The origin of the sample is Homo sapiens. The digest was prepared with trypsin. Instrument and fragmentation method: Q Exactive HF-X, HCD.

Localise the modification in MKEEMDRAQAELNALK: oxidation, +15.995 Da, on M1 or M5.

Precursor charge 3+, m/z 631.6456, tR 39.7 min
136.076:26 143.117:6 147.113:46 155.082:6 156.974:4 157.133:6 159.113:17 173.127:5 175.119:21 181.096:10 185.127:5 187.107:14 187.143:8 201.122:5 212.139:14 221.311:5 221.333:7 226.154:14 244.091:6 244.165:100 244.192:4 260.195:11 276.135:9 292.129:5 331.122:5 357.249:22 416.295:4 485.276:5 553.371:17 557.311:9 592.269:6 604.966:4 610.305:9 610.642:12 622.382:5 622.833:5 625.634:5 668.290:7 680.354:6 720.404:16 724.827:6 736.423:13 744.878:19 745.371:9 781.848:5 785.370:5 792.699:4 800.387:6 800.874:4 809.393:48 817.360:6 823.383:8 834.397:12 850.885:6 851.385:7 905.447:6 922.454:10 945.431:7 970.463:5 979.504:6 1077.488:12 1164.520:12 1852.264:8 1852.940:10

The assignment to M1 agrees with b2 at 276.135, y13++ at 744.878 and y14++ at 809.393, while the assignment to M5 does not. The modified residue is M1: M[Oxidation]KEEMDRAQAELNALK.

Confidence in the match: 99%
Explained peaks:
y1	147.113
b2-CH4SO	212.139
y2	260.195
b2	276.135
parent-H2O+++	625.634
b11++	668.290
y12++	680.354
b12++	724.827
y13++	744.878
b13++	781.848
y14-H2O++	800.387
y14-NH3++	800.874
y14++	809.393
b14++	817.360